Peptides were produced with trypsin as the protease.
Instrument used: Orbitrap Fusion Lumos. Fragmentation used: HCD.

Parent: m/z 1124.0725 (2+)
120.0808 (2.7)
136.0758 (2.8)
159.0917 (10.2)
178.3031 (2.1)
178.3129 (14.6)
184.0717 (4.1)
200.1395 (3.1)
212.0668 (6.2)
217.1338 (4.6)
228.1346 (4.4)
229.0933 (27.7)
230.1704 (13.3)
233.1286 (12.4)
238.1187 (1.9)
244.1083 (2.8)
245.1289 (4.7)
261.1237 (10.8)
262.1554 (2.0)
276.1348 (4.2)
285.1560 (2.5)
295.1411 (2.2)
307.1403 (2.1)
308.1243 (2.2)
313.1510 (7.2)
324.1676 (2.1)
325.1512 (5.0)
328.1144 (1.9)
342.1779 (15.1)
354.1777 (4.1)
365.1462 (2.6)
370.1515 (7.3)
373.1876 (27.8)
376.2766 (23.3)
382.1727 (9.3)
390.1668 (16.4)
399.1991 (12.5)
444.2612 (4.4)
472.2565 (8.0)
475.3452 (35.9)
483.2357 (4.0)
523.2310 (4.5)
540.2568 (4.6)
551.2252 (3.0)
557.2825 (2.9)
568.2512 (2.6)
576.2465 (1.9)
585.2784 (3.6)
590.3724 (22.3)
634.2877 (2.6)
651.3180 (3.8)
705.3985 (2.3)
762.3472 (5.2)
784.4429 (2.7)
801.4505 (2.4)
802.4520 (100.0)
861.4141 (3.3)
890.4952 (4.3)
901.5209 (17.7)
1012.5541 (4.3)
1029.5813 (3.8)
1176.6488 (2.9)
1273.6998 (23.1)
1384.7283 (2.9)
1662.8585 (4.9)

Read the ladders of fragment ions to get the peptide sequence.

The precursor at m/z 1124.0725 with charge 2+ has a neutral mass of 2246.130 Da.

Stepping through the y ions from the C-terminus, beginning from water plus a proton (19.018):
y1 376.2766: +357.2588 = K(+229.16)
y2 475.3452: +99.0686 = V
y3 590.3724: +115.0272 = D
y4 705.3985: +115.0261 = D
y5 802.4520: +97.0535 = P
y6 901.5209: +99.0689 = V
y7 1029.5813: +128.0604 = Q
y8 1176.6488: +147.0675 = F
y9 1273.6998: +97.0510 = P
y? 1662.8585: +389.1587 = a gap, left open
MH+ exceeds the last y ion by 584.28, corresponding to a gap, left open

b ladder, read from the N-terminal end, beginning with a proton (1.007):
b2 229.0933: +228.0860 = possibly M + P, or N + N (order not shown)
b3 342.1779: +113.0846 = L/I
b4 399.1991: +57.0212 = G
b5 585.2784: +186.0793 = W

That gives [228.0860]LGW[389.1587]PFQVPDDVK(tmt); these steps do not settle the rest. Read L as L or I.

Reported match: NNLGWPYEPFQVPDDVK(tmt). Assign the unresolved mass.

NN weighs 228.086, for the gap of 228.0860.
PYE weighs 389.159, for the gap of 389.1587.
The peptide's calculated mass is 2246.121 Da.

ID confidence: 99%
Ion assignments: 376.2766: y1, 475.3452: y2, 590.3724: y3, 705.3985: y4, 802.4520: y5, 901.5209: y6, 1029.5813: y7, 1176.6488: y8, 1273.6998: y9, 1662.8585: y12, 229.0933: b2, 342.1779: b3, 399.1991: b4, 585.2784: b5, 784.4429: y5-18, 1012.5541: y7-17, 1384.7283: y10-18, 212.0668: b2-17, 324.1676: b3-18, 325.1512: b3-17, 382.1727: b4-17, 568.2512: b5-17, 557.2825: a5, 200.1395: internal NL-28, 217.1338: internal PF-28, 228.1346: internal NL, 233.1286: internal PY-28, 244.1083: internal GW, 245.1289: internal PF, 261.1237: internal PY, 276.1348: internal FQ, 285.1560: internal NLG, 328.1144: internal PDD, 373.1876: internal PFQ, 390.1668: internal PYE, 472.2565: internal PFQV, 576.2465: internal WPYE, 634.2877: internal PYEPF, 762.3472: internal PYEPFQ, 120.0808: imm(F), 136.0758: imm(Y), 159.0917: imm(W), 230.1704: whole tag